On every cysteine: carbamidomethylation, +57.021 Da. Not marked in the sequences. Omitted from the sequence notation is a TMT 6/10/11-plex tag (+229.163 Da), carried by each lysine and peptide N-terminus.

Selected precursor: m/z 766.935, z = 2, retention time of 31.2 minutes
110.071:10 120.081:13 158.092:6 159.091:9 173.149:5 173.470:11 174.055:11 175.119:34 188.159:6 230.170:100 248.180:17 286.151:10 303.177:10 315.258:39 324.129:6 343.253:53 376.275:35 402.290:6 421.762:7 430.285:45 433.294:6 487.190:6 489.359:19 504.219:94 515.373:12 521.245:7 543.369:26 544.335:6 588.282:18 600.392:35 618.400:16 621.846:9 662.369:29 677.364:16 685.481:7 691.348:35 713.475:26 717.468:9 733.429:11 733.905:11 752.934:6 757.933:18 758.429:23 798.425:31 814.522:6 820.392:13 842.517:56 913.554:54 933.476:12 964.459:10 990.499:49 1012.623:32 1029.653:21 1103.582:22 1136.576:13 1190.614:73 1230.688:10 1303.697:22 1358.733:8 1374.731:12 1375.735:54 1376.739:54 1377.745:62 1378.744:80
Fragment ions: {"158.092": "y1-NH3", "159.091": "imm(W)", "175.119": "y1", "230.170": "cleaved tag", "286.151": "y2-NH3", "303.177": "y2", "315.258": "a1", "343.253": "b1", "402.290": "a2", "430.285": "b2", "504.219": "y3-NH3", "515.373": "a3", "521.245": "y3", "543.369": "b3", "600.392": "b4", "685.481": "a5", "691.348": "y5", "713.475": "b5", "757.933": "precursor-H2O^2", "758.429": "precursor-H2O^2+i", "814.522": "a6", "820.392": "y6", "842.517": "b6", "913.554": "b7", "933.476": "y7", "990.499": "y8", "1012.623": "b8", "1103.582": "y9", "1190.614": "y10", "1230.688": "b9"}
Candidate: LSLGLEAVW(diox)QR
ID confidence: fairly high
Modified residues: dioxidation on W9 | Monoisotopic mass: 1531.8561 Da | Explained intensity: 59% | Protein: Translocase of outer membrane 40 kDa subunit (CTHT_0028620, G0S7S2) | Location: 189-199 | Protein's organism: Chaetomium thermophilum | Measured neutral mass: 1531.855 Da

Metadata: Species: Thermochaetoides thermophila. Conditions of this sample: strain: CGMCC 3.17990; material: mycelium; medium: CCM medium; time: 3 days growth; temperature: 30, 50 and 55 °C mixed in one TMT set; fraction: 8. The peptides come from proteins digested with trypsin. Acquired on Q Exactive Plus with HCD.